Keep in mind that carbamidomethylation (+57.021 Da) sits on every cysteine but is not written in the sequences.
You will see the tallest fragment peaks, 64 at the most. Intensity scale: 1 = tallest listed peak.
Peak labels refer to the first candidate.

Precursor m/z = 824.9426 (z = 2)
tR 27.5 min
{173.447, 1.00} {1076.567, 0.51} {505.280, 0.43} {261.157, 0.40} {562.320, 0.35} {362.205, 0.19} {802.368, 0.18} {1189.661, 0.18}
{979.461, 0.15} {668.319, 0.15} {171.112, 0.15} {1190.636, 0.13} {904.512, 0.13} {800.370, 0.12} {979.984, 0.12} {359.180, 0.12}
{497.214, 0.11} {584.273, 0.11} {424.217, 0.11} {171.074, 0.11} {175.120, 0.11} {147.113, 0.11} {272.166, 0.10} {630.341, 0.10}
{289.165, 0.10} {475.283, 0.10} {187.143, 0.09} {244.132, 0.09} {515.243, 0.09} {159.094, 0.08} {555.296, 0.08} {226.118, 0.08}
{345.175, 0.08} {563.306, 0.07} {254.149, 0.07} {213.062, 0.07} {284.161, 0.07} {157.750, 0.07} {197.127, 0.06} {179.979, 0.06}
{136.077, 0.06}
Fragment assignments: y1 (147.113), b2 (171.112), y2-NH3 (244.132), b3-H2O (254.149), y2 (261.157), b3 (272.166), y3-NH3 (345.175), y3 (362.205), y4 (475.283), y5 (562.320), b7 (630.341), y8 (904.512), y10 (1076.567), y11 (1189.661)
Proposed peptide: LGTSTLGDQTISLTNK
P(correct): 0.99
Other contenders: none close
Molecular formula: C69H121N19O27; Calculated mass: 1647.8679 Da; Explained intensity: 39%; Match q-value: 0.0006; Source protein: Autotransporter beta-domain protein (HMPREF0397_1159, D5RD74); Position in protein: 1074-1089; Neutral mass: 1647.871 Da; Residues the ladder does not order: L1-G2, S4-T5, Q9-I11

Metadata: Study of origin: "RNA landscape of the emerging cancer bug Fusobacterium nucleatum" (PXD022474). Source species: Fusobacterium nucleatum subsp. nucleatum ATCC 23726. Sample conditions: strain: ATCC 23726. Digestion protease: trypsin. Fragmentation: HCD; instrument: Orbitrap Fusion.